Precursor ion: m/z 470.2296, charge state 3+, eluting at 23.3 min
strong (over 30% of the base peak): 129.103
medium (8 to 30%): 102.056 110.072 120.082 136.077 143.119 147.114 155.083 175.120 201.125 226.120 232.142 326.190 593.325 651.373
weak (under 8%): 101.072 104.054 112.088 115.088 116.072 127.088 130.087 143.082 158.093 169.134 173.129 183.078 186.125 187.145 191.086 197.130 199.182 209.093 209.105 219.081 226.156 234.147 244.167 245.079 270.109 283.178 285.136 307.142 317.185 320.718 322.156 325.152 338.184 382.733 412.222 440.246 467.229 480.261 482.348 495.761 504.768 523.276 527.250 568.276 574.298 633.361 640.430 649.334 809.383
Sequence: (pyro)-QASMEDIPGRGHK
Posterior probability: 0.99
Theoretical neutral mass: 1407.6565 Da; Share of listed intensity explained: 46%; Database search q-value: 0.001; Source protein: Latexin (LXN, Q9BS40); Location: 39-51; Order taken from the database: Q1-A2, P8-H12
Assigned peaks: 147.114 (y1 +K); 651.373 (y6); 326.190 (y6 2+); 382.733 (y7 2+ +I); 440.246 (y8 2+ +D); 504.768 (y9 2+ +E); 183.078 (b2 +(pyro)-QA); 270.109 (b3 +S); 129.103 (y1-H2O); 130.087 (y1-NH3); 495.761 (y9-H2O 2+); 155.083 (a2); 101.072 (Imm-Q); 102.056 (Imm-E); 104.054 (Imm-M); 110.072 (Imm-H); 112.088 (Imm-R-NH3)

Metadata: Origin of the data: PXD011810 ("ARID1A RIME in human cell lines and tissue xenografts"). Source organism: Homo sapiens. Conditions of this sample: treatment: BRG1 immunoprecipitation; extract: chromatin-bound proteins (RIME); method: Q Exactive HF, data-dependent MS2, label-free. Protease: trypsin. The peptide ions were fragmented by HCD.